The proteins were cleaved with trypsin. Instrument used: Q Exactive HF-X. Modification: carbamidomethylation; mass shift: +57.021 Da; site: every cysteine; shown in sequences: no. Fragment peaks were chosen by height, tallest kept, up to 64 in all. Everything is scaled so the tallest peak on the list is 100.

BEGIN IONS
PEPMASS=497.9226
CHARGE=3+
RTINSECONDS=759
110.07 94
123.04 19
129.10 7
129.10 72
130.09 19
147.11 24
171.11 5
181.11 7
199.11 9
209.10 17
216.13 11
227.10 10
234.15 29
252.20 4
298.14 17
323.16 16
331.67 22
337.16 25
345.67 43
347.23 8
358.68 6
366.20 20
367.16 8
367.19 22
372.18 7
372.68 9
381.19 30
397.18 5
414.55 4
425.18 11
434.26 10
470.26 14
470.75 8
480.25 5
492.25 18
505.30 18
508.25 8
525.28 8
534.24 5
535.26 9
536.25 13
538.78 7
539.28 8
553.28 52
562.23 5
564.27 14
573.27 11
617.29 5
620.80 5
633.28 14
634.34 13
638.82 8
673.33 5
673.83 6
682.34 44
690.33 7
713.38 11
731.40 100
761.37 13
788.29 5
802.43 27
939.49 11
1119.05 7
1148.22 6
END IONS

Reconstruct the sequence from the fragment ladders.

Precursor (3+) at m/z 497.9226: neutral mass 1490.746 Da.

y-ion ladder, read starting at the C-terminus, from H2O plus a proton (19.018):
y1 147.11: +128.09 = K
y2 234.15: +87.04 = S
y3 347.23: +113.08 = L/I
y4 434.26: +87.03 = S
y5 505.30: +71.04 = A
y6 634.34: +129.04 = E
y7 731.40: +97.06 = P
y8 802.43: +71.03 = A
y9 939.49: +137.06 = H
Remainder from the last y ion to MH+: 552.26 = an unassigned stretch

b series, N-terminal end first, starting from the mass of a proton (1.007):
b2 216.13: +215.12 = a gap (could be K + S, in either order)
b? 553.28: +337.15 = an unassigned stretch
b? 690.33: +137.05 = H
b? 761.37: +71.04 = A

Reading, N- to C-terminus: <gap 215.12><gap 337.15>HAPEASLSK (unresolved stretches are given as masses). Any L could be I.

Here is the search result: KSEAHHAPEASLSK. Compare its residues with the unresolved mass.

215.12 Da is KS, whose residues add up to 215.127.
337.15 Da is EAH, whose residues add up to 337.139.
The whole peptide comes to 1490.748 Da, against 1490.746 measured.

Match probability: 99%
Peak identities:
147.11  y1
234.15  y2
347.23  y3
434.26  y4
505.30  y5
634.34  y6
731.40  y7
366.20  y7(2+)
802.43  y8
939.49  y9
538.78  y10(2+)
638.82  y12(2+)
682.34  y13(2+)
216.13  b2
553.28  b5
690.33  b6
345.67  b6(2+)
761.37  b7
381.19  b7(2+)
573.27  b11(2+)
673.33  b13(2+)
129.10  y1-H2O
130.09  y1-NH3
713.38  y7-H2O
199.11  b2-NH3
535.26  b5-H2O
536.25  b5-NH3
337.16  b6-NH3(2+)
372.18  b7-H2O(2+)
372.68  b7-NH3(2+)
564.27  b11-H2O(2+)
620.80  b12-H2O(2+)
525.28  a5
492.25  parent-NH3(3+)
181.11  internal AH-CO
209.10  internal AH
227.10  internal PE
298.14  internal APE
425.18  internal SEAH
110.07  H immonium
539.28  y10(2+) M+1
673.83  b13(2+) M+1